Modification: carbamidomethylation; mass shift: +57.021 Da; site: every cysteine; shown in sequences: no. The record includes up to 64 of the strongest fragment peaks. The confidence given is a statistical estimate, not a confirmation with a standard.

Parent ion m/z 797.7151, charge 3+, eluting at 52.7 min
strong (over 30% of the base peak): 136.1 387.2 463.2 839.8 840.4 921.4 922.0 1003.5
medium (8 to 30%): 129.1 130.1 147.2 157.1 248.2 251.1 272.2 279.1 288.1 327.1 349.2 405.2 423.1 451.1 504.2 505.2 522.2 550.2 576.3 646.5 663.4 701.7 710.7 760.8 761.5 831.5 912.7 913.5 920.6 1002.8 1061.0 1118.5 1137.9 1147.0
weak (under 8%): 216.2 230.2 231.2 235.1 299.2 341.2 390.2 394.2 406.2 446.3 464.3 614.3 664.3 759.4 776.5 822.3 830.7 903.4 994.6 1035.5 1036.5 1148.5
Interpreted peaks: a2 or y1-H2O = 129.1, immonium Y = 136.1, y1 = 147.2, b2 = 157.1, y2-H2O = 230.2, y2 = 248.2, b3 = 272.2, y3 = 349.2, b4 = 387.2, y4-NH3 = 446.3, y4 = 463.2, y4 isotope = 464.3, a5 = 522.2, b5 = 550.2, y5 = 576.3, y12++ = 646.5, y6 = 663.4, y6 isotope = 664.3, y13++ = 710.7, y14++ = 760.8, y7 = 776.5, y16++ = 839.8, y9-NH3 = 903.4, y9 = 920.6, y17++ = 921.4, y18++ = 1003.5, y10 = 1035.5, y19++ = 1061.0, y21++ = 1147.0
Best match: VGDDYYSATQNK[+14.0157]DGSISINTTK (confidence 80%)
Precursor neutral mass: 2390.123 Da

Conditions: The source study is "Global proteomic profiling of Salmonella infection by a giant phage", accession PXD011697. The sample was prepared from Salmonella phage SPN3US. Recorded for this sample: material: cells; medium: M9CA medium with glucose. Cleavage enzyme: trypsin. Spectra from Orbitrap Fusion Lumos. Fragment masses are of low resolution, good to about 0.5 m/z.